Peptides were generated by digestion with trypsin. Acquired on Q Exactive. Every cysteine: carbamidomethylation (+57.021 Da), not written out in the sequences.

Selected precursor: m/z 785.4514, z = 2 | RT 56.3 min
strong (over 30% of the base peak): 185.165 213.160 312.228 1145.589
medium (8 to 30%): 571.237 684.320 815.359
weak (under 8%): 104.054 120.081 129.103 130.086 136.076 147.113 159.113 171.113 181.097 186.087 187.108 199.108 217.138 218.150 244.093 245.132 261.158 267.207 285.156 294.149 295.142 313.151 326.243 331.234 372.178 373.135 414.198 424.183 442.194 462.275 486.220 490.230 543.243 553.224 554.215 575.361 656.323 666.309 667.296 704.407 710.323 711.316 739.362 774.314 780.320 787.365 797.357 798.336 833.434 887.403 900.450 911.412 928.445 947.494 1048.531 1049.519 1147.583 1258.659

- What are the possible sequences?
  VLVIPTNEELMIAK
Est. probability: 99%
Lower-ranked matches: none found

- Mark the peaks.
    104.054 imm. M
  129.103 y1-H2O
  130.086 y1-NH3
  147.113 y1
  171.113 internal-PT-CO
  181.097 internal-PT-H2O
  185.165 a2
  199.108 internal-PT
  213.160 b2
  217.138 internal-LM-CO
  218.150 y2
  244.093 internal-NE
  245.132 internal-LM
  295.142 internal-PTN-H2O
  312.228 b3
  313.151 internal-PTN
  326.243 internal-LVI
  331.234 y3
  372.178 internal-EEL
  373.135 internal-NEE
  442.194 internal-PTNE
  462.275 y4
  486.220 internal-NEEL
  571.237 internal-PTNEE
  575.361 y5
  684.320 internal-PTNEEL
  704.407 y6
  947.494 y8
  1048.531 y9
  1145.589 y10
  1258.659 y11

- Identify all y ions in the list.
  y1, y2, y3, y4, y5, y6, y8, y9, y10 and y11.

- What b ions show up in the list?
  b2 and b3.

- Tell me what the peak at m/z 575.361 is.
  The ion y5 accounts for m/z 575.361: the last 5 residues (LMIAK), charge 1+.